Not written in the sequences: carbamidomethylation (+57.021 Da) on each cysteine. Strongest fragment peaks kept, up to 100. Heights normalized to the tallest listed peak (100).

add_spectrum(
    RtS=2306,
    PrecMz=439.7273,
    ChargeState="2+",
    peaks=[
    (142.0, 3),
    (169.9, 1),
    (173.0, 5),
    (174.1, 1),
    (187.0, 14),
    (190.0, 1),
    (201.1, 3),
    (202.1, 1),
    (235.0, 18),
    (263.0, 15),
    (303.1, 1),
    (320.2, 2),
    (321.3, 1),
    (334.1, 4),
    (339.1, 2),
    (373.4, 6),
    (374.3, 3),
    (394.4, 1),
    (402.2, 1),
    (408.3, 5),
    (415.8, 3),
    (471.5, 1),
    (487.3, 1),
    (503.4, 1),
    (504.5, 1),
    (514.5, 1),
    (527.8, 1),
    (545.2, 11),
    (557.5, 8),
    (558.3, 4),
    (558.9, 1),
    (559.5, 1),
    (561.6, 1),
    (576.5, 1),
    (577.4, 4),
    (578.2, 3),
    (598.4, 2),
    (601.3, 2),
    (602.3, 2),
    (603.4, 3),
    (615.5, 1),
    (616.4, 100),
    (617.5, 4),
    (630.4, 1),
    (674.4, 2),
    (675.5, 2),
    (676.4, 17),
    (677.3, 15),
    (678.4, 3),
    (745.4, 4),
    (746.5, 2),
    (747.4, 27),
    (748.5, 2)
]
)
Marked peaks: 747.4 [y6], 602.3 [b5-NH3], 748.5 [y6 isotope]
Peptide matches: {"MDKPM[Oxidation]LK": "25%", "M[Oxidation]DKPMLK": "20%"}
Precursor neutral mass: 877.440 Da

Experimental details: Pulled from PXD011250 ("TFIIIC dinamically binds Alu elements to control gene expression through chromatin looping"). The biological material was derived from Homo sapiens. Conditions of this sample: extract: chromatin immunoprecipitation, on-bead tryptic digest. Cleaved with trypsin. Acquisition details: instrument LTQ Orbitrap Velos, fragmentation CID. Fragment m/z values are accurate only to about 0.5.